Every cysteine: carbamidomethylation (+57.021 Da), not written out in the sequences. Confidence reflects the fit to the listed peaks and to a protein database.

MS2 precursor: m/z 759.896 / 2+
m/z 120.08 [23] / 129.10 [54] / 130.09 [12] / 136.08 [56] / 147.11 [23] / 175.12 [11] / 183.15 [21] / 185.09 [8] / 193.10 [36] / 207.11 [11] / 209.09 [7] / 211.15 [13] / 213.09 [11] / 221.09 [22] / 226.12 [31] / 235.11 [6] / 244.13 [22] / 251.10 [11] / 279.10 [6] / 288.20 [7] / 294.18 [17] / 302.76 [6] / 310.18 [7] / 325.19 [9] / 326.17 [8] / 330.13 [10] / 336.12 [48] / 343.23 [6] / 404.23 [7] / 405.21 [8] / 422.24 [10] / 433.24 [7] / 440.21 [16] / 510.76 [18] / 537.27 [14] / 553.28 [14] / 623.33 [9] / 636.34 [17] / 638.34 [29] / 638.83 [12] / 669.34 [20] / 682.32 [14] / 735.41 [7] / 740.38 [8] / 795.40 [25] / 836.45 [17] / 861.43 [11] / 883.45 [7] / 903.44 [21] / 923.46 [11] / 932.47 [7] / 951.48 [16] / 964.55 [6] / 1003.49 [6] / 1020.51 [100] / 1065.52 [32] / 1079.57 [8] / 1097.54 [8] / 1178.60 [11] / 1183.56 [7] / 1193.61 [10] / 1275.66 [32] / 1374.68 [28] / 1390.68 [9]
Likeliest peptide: KDPLNDTVVDQFK
Assignment confidence: 99%
Not ruled out: none close
Calculated monoisotopic mass: 1517.7726 Da | Matched intensity: 40% | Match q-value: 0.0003 | Neutral mass: 1517.777 Da | Cleavage: one end was not made by the enzyme | Residues whose order the peaks leave open: none
Interpreted peaks:
m/z 120.08 [23] F immonium / 129.10 [54] y1-H2O / 130.09 [12] y1-NH3 / 136.08 [56] ? / 147.11 [23] y1 / 175.12 [11] ? / 183.15 [21] ? / 185.09 [8] ? / 193.10 [36] ? / 207.11 [11] ? / 209.09 [7] ? / 211.15 [13] ? / 213.09 [11] ? / 221.09 [22] ? / 226.12 [31] b2-H2O / 235.11 [6] ? / 244.13 [22] b2 / 251.10 [11] ? / 279.10 [6] ? / 288.20 [7] ? / 294.18 [17] y2 / 302.76 [6] ? / 310.18 [7] ? / 325.19 [9] int(PLN) / 326.17 [8] int(DPL) / 330.13 [10] ? / 336.12 [48] ? / 343.23 [6] ? / 404.23 [7] y3-H2O / 405.21 [8] y3-NH3 / 422.24 [10] y3 / 433.24 [7] ? / 440.21 [16] int(DPLN) / 510.76 [18] ? / 537.27 [14] y4 / 553.28 [14] ? / 623.33 [9] ? / 636.34 [17] y5 / 638.34 [29] y11++ / 638.83 [12] ? / 669.34 [20] ? / 682.32 [14] ? / 735.41 [7] y6 / 740.38 [8] ? / 795.40 [25] ? / 836.45 [17] y7 / 861.43 [11] ? / 883.45 [7] b8 / 903.44 [21] ? / 923.46 [11] ? / 932.47 [7] ? / 951.48 [16] y8 / 964.55 [6] ? / 1003.49 [6] ? / 1020.51 [100] ? / 1065.52 [32] y9 / 1079.57 [8] ? / 1097.54 [8] b10 / 1178.60 [11] y10 / 1183.56 [7] ? / 1193.61 [10] ? / 1275.66 [32] y11 / 1374.68 [28] ? / 1390.68 [9] y12

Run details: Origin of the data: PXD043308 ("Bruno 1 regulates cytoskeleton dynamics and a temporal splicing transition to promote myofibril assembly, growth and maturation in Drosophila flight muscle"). The sample was prepared from Drosophila melanogaster. Recorded for this sample: material: flight muscle. Protease used: trypsin. Acquisition details: instrument Q Exactive HF, fragmentation HCD.